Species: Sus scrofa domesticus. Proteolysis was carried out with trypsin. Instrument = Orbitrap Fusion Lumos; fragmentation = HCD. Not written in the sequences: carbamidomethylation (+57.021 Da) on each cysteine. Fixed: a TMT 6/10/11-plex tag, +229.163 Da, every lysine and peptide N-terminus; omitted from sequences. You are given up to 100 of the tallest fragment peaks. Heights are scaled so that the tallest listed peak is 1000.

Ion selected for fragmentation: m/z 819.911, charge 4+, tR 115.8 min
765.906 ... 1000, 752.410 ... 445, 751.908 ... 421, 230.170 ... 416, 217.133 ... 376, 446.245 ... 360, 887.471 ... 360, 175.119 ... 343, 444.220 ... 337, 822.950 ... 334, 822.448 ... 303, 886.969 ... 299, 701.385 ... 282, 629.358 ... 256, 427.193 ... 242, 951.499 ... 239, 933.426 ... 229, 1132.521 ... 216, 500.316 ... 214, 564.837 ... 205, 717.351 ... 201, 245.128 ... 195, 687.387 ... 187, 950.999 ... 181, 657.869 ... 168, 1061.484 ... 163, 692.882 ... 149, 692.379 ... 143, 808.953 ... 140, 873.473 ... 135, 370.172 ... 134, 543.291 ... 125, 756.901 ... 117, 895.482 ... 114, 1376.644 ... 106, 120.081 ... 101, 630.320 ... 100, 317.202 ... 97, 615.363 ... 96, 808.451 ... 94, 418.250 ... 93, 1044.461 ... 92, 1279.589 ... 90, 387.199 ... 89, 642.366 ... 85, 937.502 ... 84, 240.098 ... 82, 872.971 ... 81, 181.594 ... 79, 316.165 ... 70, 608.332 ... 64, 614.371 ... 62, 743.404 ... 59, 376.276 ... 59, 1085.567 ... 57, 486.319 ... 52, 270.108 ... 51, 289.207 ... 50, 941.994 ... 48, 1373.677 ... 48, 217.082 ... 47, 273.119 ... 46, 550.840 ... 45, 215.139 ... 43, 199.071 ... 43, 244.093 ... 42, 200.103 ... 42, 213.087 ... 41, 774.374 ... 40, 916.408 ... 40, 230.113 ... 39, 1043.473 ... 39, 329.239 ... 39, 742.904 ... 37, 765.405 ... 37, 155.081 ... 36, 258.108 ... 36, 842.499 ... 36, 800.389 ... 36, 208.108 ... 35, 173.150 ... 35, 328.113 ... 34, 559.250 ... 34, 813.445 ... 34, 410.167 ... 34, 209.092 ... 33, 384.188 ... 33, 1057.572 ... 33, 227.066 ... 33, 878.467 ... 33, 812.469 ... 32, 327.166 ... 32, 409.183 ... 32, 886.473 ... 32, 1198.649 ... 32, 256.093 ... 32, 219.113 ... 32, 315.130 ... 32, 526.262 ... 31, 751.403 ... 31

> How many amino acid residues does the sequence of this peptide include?
Residue count: 26.

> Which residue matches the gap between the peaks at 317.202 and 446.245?
The distance between the peaks is 129.043, which fits the residue mass of glutamate (E), 129.043.

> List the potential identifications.
1. SEPVKEEGSELEQPFAQDTSSVGPDR: 99%

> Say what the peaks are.
| m/z | ion |
|---|---|
| 120.08 | imm F |
| 155.08 | int GP |
| 175.12 | y1 |
| 199.07 | int SE-H2O |
| 200.10 | int AQ |
| 213.09 | int PD |
| 217.08 | int SE |
| 217.13 | int PF-CO |
| 219.11 | int FA |
| 230.11 | int EQ-CO |
| 230.17 | cleaved tag |
| 240.10 | int EQ-H2O |
| 244.09 | int QD |
| 245.13 | int PF |
| 258.11 | int EQ |
| 270.11 | int GPD |
| 273.12 | y2-NH3 |
| 289.21 | a1 |
| 315.13 | int AQD |
| 316.17 | int PFA |
| 317.20 | b1 |
| 370.17 | y3-NH3 |
| 387.20 | y3 |
| 418.25 | a2 |
| 427.19 | y4-NH3 |
| 444.22 | y4 |
| 446.25 | b2 |
| 500.32 | b5²⁺ |
| 526.26 | y5-NH3 |
| 559.25 | int PFAQD |
| 564.84 | b6²⁺ |
| 614.37 | a4 |
| 629.36 | b7²⁺ |
| 630.32 | y6 |
| 642.37 | b4 |
| 657.87 | b8²⁺ |
| 692.38 | b9-H2O²⁺ |
| 692.88 | b9-H2O²⁺ 13C |
| 701.39 | b9²⁺ |
| 717.35 | y7 |
| 756.90 | b10-H2O²⁺ |
| 765.91 | b10²⁺ |
| 800.39 | y8-H2O |
| 812.47 | int PVKEE |
| 813.45 | b11-H2O²⁺ |
| 822.45 | b11²⁺ |
| 822.95 | b11²⁺ 13C |
| 886.97 | b12²⁺ |
| 887.47 | b12²⁺ 13C |
| 916.41 | y9-NH3 |
| 933.43 | y9 |
| 941.99 | b13-H2O²⁺ |
| 951.00 | b13²⁺ |
| 951.50 | b13²⁺ 13C |
| 1043.47 | y10-H2O |
| 1044.46 | y10-NH3 |
| 1061.48 | y10 |
| 1132.52 | y11 |
| 1279.59 | y12 |
| 1376.64 | y13 |

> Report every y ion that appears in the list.
y1, y3, y4, y6, y7, y9, y10, y11, y12 and y13.

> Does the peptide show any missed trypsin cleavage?
Yes: after K5 (1 in all).